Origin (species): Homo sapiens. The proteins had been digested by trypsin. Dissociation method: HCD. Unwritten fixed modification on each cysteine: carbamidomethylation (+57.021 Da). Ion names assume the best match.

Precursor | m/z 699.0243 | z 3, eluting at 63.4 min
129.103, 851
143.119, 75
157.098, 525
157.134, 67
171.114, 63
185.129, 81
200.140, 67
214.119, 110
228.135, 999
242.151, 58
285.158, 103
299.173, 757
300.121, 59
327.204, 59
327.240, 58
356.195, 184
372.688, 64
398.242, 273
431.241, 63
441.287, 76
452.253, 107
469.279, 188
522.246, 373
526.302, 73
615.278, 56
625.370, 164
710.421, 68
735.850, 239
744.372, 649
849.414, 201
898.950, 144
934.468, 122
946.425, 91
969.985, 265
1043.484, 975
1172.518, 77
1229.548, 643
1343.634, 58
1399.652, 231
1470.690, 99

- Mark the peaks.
  431.241 -> y3 +HFK; 744.372 -> y6 +PSE; 372.688 -> y6(2+); 946.425 -> y8 +SD; 1043.484 -> y9 +P; 522.246 -> y9(2+); 1172.518 -> y10 +E; 1229.548 -> y11 +G; 615.278 -> y11(2+); 1399.652 -> y13 +GI; 1470.690 -> y14 +A; 735.850 -> y14(2+); 849.414 -> y16(2+) +NL; 898.950 -> y17(2+) +V; 934.468 -> y18(2+) +A; 969.985 -> y19(2+) +A; 157.098 -> b1 +(carb)-I; 228.135 -> b2 +A; 299.173 -> b3 +A; 398.242 -> b4 +V; 625.370 -> b6 +NL; 129.103 -> a1; 200.140 -> a2; 143.119 -> internal AV-CO; 157.134 -> internal LA-CO; 171.114 -> internal AV; 185.129 -> internal LA; 214.119 -> internal VN; 242.151 -> internal AAV; 285.158 -> internal AVN; 300.121 -> internal PSD; 327.204 -> internal VNL; 356.195 -> internal AAVN

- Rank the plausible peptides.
  (carb)-IAAVNLAGIGEPSDPSEHFK
Confidence: 99%

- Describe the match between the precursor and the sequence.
  The theoretical value, m/z 699.0200, yields a relative error of +6.1 ppm.